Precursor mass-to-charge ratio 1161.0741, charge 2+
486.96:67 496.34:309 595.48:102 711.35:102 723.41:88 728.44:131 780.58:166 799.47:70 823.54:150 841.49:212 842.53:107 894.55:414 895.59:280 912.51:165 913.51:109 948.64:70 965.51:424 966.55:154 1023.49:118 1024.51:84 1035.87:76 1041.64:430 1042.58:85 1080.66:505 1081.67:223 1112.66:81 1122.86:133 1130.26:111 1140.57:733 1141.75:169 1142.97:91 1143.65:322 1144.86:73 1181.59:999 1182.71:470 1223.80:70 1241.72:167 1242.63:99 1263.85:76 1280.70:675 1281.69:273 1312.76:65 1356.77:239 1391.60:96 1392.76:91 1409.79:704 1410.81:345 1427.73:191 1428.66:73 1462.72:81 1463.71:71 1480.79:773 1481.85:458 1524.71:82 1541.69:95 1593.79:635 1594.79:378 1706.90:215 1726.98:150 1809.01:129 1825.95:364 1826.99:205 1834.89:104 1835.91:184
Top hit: SGDQVQILAEVTDANGQVWYK (prob. 99%)
PTMs: none | Calculated mass: 2320.1335 Da | Precursor error: +0.0 ppm | Bonds covered: 14 of 20 | Protein match: Uncharacterized conserved protein YgiM, contains N-terminal SH3 domain, DUF1202 family (SAMN02745229_03133, A0A1M6BDZ8) | Position in protein: 62-82 | Organism: Butyrivibrio fibrisolvens | Precursor neutral mass: 2320.134 Da | Stretches of unproven order: S1-V5, W19-K21
Peak identities: y10 1181.59, y13 1480.79, b11 1140.57, y12 1409.79, y11 1280.70, y14 1593.79, y9 1080.66, y10 isotope 1182.71, y13 isotope 1481.85, b10 1041.64, y8 965.51, y7 894.55, y14 isotope 1594.79, b18 1825.95, y12 isotope 1410.81, y3 496.34, y11 isotope 1281.69, b13 1356.77, y9 isotope 1081.67, y15 1706.90, b8 841.49, b18 isotope 1826.99, b14 1427.73, b11 isotope 1141.75, b12 1241.72, y6 780.58, b9 912.51, y8 isotope 966.55, b8-H2O 823.54, b17 1726.98, b7 728.44, b18-NH3 1809.01, b10-H2O 1023.49, b9 isotope 913.51, b8 isotope 842.53, y16 1834.89, b7-NH3 711.35, y4 595.48, b12 isotope 1242.63, b15 1541.69, y5 723.41, b10 isotope 1042.58, b15-NH3 1524.71, a11 1112.66, y13-H2O 1462.72, y11-NH3 1263.85, b14 isotope 1428.66, b12-H2O 1223.80, y8-NH3 948.64

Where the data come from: Sample details: medium: YCFA medium. The proteins were cleaved with trypsin. Fragment ions were generated by CID. Fragments were measured at unit resolution, so match them within 0.5 m/z.